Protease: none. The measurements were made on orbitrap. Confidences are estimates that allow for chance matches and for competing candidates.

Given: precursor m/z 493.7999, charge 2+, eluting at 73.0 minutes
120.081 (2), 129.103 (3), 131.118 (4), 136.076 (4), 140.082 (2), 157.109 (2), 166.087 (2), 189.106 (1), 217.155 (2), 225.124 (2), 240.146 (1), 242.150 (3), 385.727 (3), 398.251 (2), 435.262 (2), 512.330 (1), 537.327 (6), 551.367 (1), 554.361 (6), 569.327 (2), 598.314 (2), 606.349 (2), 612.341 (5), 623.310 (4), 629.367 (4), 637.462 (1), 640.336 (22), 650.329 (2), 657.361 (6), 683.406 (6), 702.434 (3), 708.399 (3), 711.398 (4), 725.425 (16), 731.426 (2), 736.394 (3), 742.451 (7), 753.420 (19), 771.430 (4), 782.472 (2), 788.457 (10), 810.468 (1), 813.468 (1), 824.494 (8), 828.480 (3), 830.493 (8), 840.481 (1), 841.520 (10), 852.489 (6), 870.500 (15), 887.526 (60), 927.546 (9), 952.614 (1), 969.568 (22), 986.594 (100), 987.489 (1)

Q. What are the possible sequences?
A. {"RQLRCLVV": "99%"}

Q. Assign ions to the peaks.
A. 217.16 is y2; 702.43 is y6; 830.49 is y7; 398.25 is b3; 657.36 is b5; 385.73 is b6(2+); 435.26 is b7(2+); 813.47 is y7-17; 537.33 is b4-17; 640.34 is b5-17; 753.42 is b6-17; 852.49 is b7-17; 629.37 is a5; 986.59 is parent

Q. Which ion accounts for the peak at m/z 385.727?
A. m/z 385.727 corresponds to b6(2+), i.e. the first 6 residues (RQLRCL), charge 2+.

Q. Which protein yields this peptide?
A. ATP-dependent RNA helicase DDX24 (DDX24, Q9GZR7), residues 463 to 470.

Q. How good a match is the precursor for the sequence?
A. Calc. m/z 493.8000, error -0.3 ppm.